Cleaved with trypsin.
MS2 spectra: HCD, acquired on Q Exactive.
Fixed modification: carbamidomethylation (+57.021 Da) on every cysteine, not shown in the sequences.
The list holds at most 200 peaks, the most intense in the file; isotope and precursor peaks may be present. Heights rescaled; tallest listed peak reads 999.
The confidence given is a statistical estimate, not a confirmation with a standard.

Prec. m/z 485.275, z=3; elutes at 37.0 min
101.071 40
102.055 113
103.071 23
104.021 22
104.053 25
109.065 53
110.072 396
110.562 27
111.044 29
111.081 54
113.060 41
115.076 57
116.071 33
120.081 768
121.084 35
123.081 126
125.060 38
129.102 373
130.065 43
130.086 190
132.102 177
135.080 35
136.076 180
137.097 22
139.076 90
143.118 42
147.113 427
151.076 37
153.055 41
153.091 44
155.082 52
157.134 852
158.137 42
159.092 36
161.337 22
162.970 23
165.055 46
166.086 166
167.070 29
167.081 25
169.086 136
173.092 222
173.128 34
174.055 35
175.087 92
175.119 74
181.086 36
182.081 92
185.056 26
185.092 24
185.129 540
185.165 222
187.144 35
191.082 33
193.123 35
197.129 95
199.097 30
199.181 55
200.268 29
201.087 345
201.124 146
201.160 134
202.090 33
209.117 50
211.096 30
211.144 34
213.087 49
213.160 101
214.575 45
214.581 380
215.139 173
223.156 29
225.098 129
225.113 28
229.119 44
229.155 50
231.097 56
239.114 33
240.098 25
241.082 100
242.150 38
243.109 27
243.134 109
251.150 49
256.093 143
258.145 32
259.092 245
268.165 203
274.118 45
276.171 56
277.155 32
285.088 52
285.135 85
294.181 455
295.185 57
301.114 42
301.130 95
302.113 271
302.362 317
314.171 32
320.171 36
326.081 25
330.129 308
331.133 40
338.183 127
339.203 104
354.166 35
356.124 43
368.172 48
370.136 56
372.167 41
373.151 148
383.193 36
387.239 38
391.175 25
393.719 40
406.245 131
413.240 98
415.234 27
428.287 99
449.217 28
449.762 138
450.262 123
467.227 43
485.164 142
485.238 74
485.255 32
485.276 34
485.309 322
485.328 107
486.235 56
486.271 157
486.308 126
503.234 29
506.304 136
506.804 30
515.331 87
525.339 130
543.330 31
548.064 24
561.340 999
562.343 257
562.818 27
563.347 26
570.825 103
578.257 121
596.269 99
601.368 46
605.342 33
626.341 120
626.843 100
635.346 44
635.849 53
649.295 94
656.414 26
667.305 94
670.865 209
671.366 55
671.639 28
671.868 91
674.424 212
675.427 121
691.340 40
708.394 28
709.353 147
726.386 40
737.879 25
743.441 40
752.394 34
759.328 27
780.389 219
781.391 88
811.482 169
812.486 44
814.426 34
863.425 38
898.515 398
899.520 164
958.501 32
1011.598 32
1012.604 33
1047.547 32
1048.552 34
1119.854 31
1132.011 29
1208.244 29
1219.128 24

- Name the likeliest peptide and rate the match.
  LAEEISHLPGIFK - near certain, 99%

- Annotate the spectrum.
  * 102.055 = imm. E
* 110.072 = imm. H
* 120.081 = imm. F
* 121.084 = imm. F iso1
* 129.102 = y1-H2O
* 130.086 = y1-NH3
* 147.113 = y1
* 155.082 = int(PG)
* 157.134 = a2
* 158.137 = a2 iso1
* 173.092 = int(AE-CO)
* 173.128 = int(IS-CO)
* 185.129 = b2
* 201.087 = int(AE)
* 201.124 = int(IS)
* 202.090 = int(AE) iso1
* 211.144 = int(LP)
* 215.139 = int(EI-CO)
* 223.156 = int(HL-CO)
* 225.098 = int(SH)
* 231.097 = int(EE-CO)
* 241.082 = int(EE-H2O)
* 243.134 = int(EI)
* 251.150 = int(HL)
* 259.092 = int(EE)
* 268.165 = int(LPG)
* 276.171 = y2-H2O
* 277.155 = y2-NH3
* 294.181 = y2
* 295.185 = y2 iso1
* 314.171 = b3
* 320.171 = int(ISH-H2O)
* 330.129 = int(AEE)
* 331.133 = int(AEE) iso1
* 338.183 = int(ISH)
* 406.245 = y7++
* 415.234 = int(PGIF)
* 449.762 = y8++
* 450.262 = y8++ iso1
* 467.227 = int(EISH)
* 485.276 = parent+++
* 506.304 = y9++
* 506.804 = y9++ iso1
* 561.340 = y5
* 562.343 = y5 iso1
* 563.347 = y5 iso2
* 570.825 = y10++
* 626.341 = y11-H2O++
* 626.843 = y11-H2O++ iso1
* 635.346 = y11++
* 635.849 = y11++ iso1
* 670.865 = y12++
* 671.366 = y12++ iso1
* 674.424 = y6
* 675.427 = y6 iso1
* 752.394 = a7
* 780.389 = b7
* 781.391 = b7 iso1
* 811.482 = y7
* 812.486 = y7 iso1
* 898.515 = y8
* 899.520 = y8 iso1
* 1011.598 = y9
* 1012.604 = y9 iso1
* 1047.547 = b10
* 1048.552 = b10 iso1